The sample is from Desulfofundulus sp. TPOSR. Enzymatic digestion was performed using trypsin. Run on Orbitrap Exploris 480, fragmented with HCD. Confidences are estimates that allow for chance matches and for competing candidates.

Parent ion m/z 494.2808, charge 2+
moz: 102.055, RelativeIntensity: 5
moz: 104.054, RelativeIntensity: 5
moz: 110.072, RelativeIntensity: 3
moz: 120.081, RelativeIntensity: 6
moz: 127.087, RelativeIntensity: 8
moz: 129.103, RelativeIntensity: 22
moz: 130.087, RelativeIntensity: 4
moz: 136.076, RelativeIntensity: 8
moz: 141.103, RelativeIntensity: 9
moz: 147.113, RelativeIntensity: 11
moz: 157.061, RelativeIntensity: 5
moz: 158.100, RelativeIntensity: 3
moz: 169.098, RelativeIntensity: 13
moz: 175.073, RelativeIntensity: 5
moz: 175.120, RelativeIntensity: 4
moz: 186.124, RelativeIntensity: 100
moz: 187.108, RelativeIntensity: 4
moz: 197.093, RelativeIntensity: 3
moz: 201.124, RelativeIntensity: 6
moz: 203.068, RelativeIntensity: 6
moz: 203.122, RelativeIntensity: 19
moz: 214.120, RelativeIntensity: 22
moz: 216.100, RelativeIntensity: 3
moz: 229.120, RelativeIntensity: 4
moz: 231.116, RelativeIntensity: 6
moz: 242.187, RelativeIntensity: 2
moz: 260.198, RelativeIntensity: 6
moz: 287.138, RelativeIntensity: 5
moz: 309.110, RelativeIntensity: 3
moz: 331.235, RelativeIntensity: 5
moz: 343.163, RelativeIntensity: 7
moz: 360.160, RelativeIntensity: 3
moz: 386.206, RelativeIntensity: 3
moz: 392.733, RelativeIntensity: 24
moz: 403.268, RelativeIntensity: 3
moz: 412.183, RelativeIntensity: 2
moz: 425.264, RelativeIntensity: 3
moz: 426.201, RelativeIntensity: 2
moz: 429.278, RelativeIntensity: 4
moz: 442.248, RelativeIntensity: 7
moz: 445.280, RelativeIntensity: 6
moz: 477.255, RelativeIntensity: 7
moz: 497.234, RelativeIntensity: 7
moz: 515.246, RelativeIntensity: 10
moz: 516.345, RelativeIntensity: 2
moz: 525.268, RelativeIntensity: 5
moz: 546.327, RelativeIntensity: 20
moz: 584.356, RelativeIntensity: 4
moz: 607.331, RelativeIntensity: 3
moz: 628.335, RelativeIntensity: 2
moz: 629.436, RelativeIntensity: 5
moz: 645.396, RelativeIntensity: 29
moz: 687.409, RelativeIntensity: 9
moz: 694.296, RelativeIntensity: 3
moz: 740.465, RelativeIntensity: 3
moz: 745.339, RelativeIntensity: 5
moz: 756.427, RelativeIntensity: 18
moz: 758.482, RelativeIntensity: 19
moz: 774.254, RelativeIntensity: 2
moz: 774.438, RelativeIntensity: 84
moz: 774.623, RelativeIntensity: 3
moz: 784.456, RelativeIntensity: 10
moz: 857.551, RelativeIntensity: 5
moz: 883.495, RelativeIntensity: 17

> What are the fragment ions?
147.113: y1 +K, 260.198: y2 +L, 331.235: y3 +A, 445.280: y4 +N, 546.327: y5 +T, 645.396: y6 +V, 774.438: y7 +E, 214.120: b2 +NV, 343.163: b3 +E, 129.103: y1-H2O, 130.087: y1-NH3, 242.187: y2-H2O, 756.427: y7-H2O, 197.093: b2-NH3, 525.268: b5-H2O, 186.124: a2, 201.124: internal-VT, 216.100: internal-TN, 229.120: internal-VE, 287.138: internal-TNA, 386.206: internal-VTNA, 102.055: immonium E

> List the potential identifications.
#1 NVEVTNALK [0.99]
Another precursor seems to contribute: MVELLKQK (2+, m/z 494.80): 231.116: b2, 360.160: b3, 403.268: y3, 629.436: y5, 758.482: y6, 857.551: y7